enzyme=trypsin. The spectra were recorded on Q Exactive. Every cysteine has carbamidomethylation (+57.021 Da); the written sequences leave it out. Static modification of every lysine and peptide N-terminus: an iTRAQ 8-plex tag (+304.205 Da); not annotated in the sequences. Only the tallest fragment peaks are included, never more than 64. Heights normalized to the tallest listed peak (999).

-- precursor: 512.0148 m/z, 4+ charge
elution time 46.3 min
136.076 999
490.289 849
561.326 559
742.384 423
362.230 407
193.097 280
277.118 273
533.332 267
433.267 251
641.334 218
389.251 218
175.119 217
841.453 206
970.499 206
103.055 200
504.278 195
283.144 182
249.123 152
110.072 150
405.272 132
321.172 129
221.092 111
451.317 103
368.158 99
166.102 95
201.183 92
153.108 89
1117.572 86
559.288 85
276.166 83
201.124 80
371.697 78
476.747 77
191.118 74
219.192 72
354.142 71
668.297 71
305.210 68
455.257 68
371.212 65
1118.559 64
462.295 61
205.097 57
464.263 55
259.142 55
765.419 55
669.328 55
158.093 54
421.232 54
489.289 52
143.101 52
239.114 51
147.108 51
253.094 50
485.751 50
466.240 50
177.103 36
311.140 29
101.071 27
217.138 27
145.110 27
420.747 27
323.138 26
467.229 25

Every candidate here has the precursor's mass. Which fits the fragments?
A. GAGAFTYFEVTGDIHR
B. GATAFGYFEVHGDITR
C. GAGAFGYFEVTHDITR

GAGAFGYFEVTHDITR (C). The matched b and y ions number 6 for A, 6 for B and 20 for C.

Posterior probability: 0.99
Labelled peaks: 110.072 imm H, 136.076 imm Y, 158.093 y1-NH3, 175.119 y1, 177.103 int. FG-CO, 193.097 int. GY-CO, 201.124 int. VT, 205.097 int. FG, 221.092 int. GY, 239.114 int. TH, 249.123 int. FE-CO, 253.094 int. HD, 259.142 y2-NH3, 276.166 y2, 277.118 int. FE, 283.144 int. YF-CO, 305.210 intact tag, 311.140 int. YF, 321.172 y5 2+, 354.142 int. THD, 362.230 b1, 368.158 int. FGY, 371.697 y6 2+, 389.251 y3, 405.272 a2, 421.232 y7 2+, 433.267 b2, 462.295 a3, 476.747 y8-H2O 2+, 485.751 y8 2+, 490.289 b3, 504.278 y4, 533.332 a4, 559.288 y9 2+, 561.326 b4, 641.334 y5, 669.328 y11 2+, 742.384 y6, 765.419 b6, 841.453 y7, 970.499 y8, 1117.572 y9